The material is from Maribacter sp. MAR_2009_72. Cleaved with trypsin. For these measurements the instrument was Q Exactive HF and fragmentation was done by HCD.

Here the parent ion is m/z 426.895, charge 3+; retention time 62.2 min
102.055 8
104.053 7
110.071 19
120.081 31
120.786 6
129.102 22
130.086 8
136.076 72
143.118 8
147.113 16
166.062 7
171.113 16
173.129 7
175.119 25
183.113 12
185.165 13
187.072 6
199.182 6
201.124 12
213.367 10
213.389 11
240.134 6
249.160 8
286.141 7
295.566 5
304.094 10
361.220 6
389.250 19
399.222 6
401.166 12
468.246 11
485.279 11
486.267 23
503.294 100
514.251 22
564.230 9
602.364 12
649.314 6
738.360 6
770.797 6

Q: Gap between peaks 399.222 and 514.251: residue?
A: Observed 115.029, residue mass 115.027, matched to aspartate (D).

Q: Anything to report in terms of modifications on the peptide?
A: Nope.

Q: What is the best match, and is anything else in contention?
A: IGLDDYVNTIR
Posterior probability: 99%
Next best: none

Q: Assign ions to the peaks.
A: y4 (503.294), imm. Y (136.076), y1 (175.119), y4-NH3 (486.267), b5 (514.251), y3 (389.250), b2 (171.113), y5 (602.364), int(GLDD) (401.166), y4-H2O (485.279), a2 (143.118), int(GLD) (286.141), b4 (399.222)